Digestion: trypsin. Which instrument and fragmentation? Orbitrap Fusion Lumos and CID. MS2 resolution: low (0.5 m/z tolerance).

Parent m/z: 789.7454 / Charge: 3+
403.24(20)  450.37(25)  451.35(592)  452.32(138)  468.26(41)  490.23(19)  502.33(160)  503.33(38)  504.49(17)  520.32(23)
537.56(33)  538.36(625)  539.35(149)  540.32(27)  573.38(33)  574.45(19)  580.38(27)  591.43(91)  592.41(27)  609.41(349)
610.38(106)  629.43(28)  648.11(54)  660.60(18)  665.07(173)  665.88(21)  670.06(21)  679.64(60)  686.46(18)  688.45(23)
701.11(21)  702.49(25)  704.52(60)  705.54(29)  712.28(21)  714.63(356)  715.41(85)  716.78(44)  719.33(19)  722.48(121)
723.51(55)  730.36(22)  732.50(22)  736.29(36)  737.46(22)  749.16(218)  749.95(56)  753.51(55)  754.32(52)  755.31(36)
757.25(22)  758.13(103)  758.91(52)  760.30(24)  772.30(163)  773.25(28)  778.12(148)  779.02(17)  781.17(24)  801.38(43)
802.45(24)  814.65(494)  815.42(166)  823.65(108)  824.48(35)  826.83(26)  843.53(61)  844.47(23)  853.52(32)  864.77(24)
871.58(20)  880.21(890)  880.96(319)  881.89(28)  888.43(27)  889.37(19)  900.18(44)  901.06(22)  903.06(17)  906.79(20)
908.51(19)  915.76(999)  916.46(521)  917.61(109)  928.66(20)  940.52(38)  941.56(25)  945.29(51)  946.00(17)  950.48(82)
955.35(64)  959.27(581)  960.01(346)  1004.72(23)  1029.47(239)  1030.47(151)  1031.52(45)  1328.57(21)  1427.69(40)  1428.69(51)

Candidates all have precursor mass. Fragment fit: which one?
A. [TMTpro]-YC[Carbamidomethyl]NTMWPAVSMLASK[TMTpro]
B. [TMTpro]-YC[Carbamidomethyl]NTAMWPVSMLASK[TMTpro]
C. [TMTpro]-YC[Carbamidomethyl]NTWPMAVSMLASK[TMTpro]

Choice C ([TMTpro]-YC[Carbamidomethyl]NTWPMAVSMLASK[TMTpro]).

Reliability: 99%
Annotation: y1 at 451.35; y2 at 538.36; y3 at 609.41; y4 at 722.48; y5 at 853.52; y6 at 940.52; y10^2+ at 670.06; y14^2+ at 950.48; b1 at 468.26; b4 at 843.53; b5 at 1029.47; b7^2+ at 629.43; b8 at 1328.57; b8^2+ at 665.07; b9 at 1427.69; b9^2+ at 714.63; b10^2+ at 758.13; b11^2+ at 823.65; b12^2+ at 880.21; b13^2+ at 915.76; b14^2+ at 959.27; y3-H2O at 591.43; y4-H2O at 704.52; b11-H2O^2+ at 814.65; y1 isotope at 452.32; y2 isotope at 539.35; y3 isotope at 610.38; y4-H2O isotope at 705.54; y4 isotope at 723.51; b4 isotope at 844.47; y6 isotope at 941.56; b5 isotope at 1030.47